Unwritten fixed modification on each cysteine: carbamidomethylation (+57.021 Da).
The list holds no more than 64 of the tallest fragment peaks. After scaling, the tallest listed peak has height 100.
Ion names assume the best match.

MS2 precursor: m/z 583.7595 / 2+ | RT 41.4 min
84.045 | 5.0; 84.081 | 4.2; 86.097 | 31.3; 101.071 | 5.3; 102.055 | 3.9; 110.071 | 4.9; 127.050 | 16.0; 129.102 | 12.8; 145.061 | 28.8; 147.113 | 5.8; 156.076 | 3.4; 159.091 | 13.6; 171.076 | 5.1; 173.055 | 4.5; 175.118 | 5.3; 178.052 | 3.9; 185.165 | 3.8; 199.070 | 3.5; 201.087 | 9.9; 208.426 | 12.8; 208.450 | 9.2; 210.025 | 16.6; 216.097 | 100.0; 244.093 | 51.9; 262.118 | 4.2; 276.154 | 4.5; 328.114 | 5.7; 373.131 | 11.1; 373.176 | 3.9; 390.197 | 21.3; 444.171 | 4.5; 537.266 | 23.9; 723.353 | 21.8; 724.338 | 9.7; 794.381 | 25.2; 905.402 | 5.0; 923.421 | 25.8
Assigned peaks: 216.097 a3; 244.093 b3; 145.061 a2; 923.421 y8; 794.381 y7; 373.131 b4; 201.087 int(AE); 101.071 immonium Q; 175.118 y1; 905.402 y8-H2O; 84.045 immonium E-H2O; 173.055 b2; 373.176 y3-NH3; 102.055 immonium E
First choice: GDAEFGAEQSR
ID confidence: good
Modified residues: none | Elemental formula: C47H71N15O20 | Theoretical neutral mass: 1165.5000 Da | Precursor mass error: +3.8 ppm | Matched intensity: 54% | Backbone bonds with an ion: 4 of 10 | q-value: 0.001 | Source protein: GAF sensor protein (RAM_34815, A0A9R0P340) | Protein's organism: Amycolatopsis mediterranei | Residues whose order the peaks leave open: G1-D2, F5-S10

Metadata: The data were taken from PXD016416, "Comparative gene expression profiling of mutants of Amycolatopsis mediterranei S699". Organism(s): Amycolatopsis mediterranei S699. The sample: material: cells. The peptides come from proteins digested with trypsin. What were the spectra measured on? Q Exactive.